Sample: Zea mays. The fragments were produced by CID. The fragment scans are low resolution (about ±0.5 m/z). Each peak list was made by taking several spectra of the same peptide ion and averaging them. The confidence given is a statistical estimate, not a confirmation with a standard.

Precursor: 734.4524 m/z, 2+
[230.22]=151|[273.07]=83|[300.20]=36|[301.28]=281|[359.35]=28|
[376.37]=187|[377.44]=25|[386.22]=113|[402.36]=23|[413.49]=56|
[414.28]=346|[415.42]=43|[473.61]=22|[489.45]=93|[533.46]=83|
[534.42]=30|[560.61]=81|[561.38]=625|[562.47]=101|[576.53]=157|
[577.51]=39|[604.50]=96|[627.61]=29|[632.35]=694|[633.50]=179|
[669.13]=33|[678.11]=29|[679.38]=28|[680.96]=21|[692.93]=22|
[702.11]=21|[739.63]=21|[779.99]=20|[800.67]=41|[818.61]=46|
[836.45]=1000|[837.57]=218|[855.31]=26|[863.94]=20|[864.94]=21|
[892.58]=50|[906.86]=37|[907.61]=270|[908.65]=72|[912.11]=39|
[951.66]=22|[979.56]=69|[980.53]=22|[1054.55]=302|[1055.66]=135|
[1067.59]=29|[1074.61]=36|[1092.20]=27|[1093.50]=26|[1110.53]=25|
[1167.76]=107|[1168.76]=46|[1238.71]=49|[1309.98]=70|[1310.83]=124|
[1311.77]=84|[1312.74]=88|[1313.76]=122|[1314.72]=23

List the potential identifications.
[TMT6plex]-AIFAPYSLK[TMT6plex], 0.99

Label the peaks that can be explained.
301.28 [b1] | 359.35 [y1-NH3] | 376.37 [y1] | 377.44 [y1+i] | 386.22 [a2] | 414.28 [b2] | 415.42 [b2+i] | 489.45 [y2] | 533.46 [a3] | 561.38 [b3] | 562.47 [b3+i] | 576.53 [y3] | 577.51 [y3+i] | 604.50 [a4] | 632.35 [b4] | 633.50 [b4+i] | 739.63 [y4] | 818.61 [y5-H2O] | 836.45 [y5] | 837.57 [y5+i] | 892.58 [b6] | 907.61 [y6] | 908.65 [y6+i] | 951.66 [a7] | 979.56 [b7] | 980.53 [b7+i] | 1054.55 [y7] | 1055.66 [y7+i] | 1074.61 [b8-H2O] | 1167.76 [y8] | 1168.76 [y8+i]

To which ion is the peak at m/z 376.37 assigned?
For m/z 376.37, the assignment is y1: the last residue (K), charge 1+.